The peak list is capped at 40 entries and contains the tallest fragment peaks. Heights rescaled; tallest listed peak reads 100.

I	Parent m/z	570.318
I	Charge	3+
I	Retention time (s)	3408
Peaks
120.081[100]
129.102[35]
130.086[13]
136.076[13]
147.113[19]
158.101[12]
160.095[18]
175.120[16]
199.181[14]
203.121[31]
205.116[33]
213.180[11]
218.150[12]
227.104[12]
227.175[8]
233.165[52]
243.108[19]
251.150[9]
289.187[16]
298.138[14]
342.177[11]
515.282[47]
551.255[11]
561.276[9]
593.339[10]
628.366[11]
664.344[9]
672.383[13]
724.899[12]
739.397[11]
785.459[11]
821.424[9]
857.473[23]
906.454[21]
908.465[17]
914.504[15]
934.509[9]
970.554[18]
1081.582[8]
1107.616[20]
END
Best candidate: LFNQVHLTQLPEAAK
Match probability: 0.99
Chemical formula: C78H125N21O22; Calculated monoisotopic mass: 1707.9308 Da; Intensity explained: 60%; Backbone bonds with an ion: 9 of 14; Protein: COP9 signalosome complex subunit 5 (DPMN_030525, A0A9D4M125); Position in protein: 324-338; Species: Dreissena polymorpha; Observed mass: 1707.932 Da; Stretches of unproven order: L1-F2, N3-V5, T8-Q9, P11-E12
Fragment assignments:
y1	147.113
y2	218.150
y3	289.187
y5	515.282
y6	628.366
y8	857.473
y9	970.554
y10	1107.616
y13²⁺	724.899
b9	1081.582
y1-H2O	129.102
y1-NH3	130.086
a2	233.165
int. PE	227.104
int. NQ	243.108
int. HL	251.150
int. PEA	298.138
int. NQV	342.177
imm. F	120.081

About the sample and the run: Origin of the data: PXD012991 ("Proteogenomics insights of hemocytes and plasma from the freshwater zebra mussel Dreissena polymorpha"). Sample species: Dreissena polymorpha. The digesting enzyme was trypsin. The spectra were recorded on Q Exactive.